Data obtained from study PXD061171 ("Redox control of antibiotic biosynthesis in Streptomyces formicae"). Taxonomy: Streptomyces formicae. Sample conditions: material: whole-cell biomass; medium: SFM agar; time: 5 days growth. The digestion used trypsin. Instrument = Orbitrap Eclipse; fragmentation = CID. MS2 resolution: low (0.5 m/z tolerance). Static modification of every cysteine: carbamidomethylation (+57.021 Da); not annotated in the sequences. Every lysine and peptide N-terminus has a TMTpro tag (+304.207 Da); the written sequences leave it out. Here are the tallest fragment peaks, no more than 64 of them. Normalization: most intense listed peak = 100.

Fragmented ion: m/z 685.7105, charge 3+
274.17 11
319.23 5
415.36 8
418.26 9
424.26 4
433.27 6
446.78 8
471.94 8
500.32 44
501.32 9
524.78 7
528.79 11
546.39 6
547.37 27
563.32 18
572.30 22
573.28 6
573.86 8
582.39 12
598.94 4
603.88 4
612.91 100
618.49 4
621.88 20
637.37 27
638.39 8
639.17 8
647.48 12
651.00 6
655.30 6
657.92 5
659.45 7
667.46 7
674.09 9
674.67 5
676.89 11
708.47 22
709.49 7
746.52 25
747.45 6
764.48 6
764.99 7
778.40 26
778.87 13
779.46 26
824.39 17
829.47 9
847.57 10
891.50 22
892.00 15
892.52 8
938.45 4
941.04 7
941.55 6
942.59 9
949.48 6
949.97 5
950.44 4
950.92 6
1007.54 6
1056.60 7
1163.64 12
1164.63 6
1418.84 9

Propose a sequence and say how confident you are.
* IGATVTNSDLAAHPEVR (confident, 99%)

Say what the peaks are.
274.17 y2, 319.23 y5++, 418.26 b1, 446.78 y8++, 500.32 y4, 501.32 y4 isotope, 524.78 b8++, 546.39 b3, 582.39 b9++, 637.37 y5, 638.39 y5 isotope, 647.48 b4, 655.30 y12++, 708.47 y6, 709.49 y6 isotope, 746.52 b5, 747.45 b5 isotope, 778.40 b13++, 779.46 y7, 829.47 b6-H2O, 847.57 b6, 891.50 b15++, 941.04 b16++, 1007.54 y9, 1163.64 b9, 1164.63 b9 isotope, 1418.84 b12

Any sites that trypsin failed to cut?
None present.

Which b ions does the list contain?
b1, b3, b4, b5, b6, b8, b9, b12, b13, b15 and b16.

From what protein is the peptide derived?
Periplasmic aromatic aldehyde oxidoreductase, FAD binding subunit YagS (KY5_0466c, A0A291Q1W9), residues 69 to 85.

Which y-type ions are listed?
y2, y4, y5, y6, y7, y8, y9 and y12.